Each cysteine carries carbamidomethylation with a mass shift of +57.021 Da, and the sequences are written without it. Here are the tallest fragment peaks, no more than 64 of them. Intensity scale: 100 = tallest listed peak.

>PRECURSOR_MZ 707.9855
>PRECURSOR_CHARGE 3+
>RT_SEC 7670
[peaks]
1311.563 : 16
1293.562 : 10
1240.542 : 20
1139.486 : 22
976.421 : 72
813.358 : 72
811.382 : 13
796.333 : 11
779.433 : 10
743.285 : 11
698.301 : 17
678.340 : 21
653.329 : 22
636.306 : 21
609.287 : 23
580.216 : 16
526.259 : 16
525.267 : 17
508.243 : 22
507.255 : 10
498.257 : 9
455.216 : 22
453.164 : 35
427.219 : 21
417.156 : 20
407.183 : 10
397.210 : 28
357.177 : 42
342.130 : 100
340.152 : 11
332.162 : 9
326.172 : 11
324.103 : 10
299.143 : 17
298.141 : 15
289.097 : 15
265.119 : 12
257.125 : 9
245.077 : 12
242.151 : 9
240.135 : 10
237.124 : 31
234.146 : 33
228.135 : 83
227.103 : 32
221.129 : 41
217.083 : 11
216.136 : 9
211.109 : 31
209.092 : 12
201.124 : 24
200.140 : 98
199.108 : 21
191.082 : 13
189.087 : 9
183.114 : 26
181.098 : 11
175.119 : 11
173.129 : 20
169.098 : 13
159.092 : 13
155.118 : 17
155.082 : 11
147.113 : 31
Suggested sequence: NLEPEDIATYYCQQYSK
Estimated probability: 0.99
Elemental formula: C93H136N22O33S | Calculated mass: 2120.9361 Da | Precursor mass error: -0.7 ppm | Cleavages seen: 13 of 16 | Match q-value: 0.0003 | Termini: one end was not made by the enzyme | Residues whose order the peaks leave open: N1-L2, P4-D6
Fragment annotation:
- 147.11: y(1)
- 199.11: y(3)++
- 200.14: a(2)
- 209.09: int EP-H2O
- 211.11: b(2)-NH3
- 216.14: y(2)-H2O
- 217.08: int ED-CO
- 227.10: int EP
- 228.14: b(2)
- 234.15: y(2)
- 237.12: int TY-CO
- 245.08: int ED
- 257.13: int QQ
- 265.12: int TY
- 289.10: int CQ
- 324.10: int YC
- 340.15: b(3)-NH3
- 342.13: int PED
- 357.18: b(3)
- 397.21: y(3)
- 407.18: y(6)++
- 417.16: int CQQ
- 455.22: int PEDI
- 507.26: y(4)-H2O
- 508.24: y(4)-NH3
- 525.27: y(4)
- 580.22: int YCQQ
- 636.31: y(5)-NH3
- 653.33: y(5)
- 698.30: b(6)
- 796.33: y(6)-NH3
- 811.38: b(7)
- 813.36: y(6)
- 976.42: y(7)
- 1139.49: y(8)
- 1240.54: y(9)
- 1293.56: y(10)-H2O
- 1311.56: y(10)

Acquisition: Digestion: trypsin. These are HCD spectra acquired on Q Exactive HF.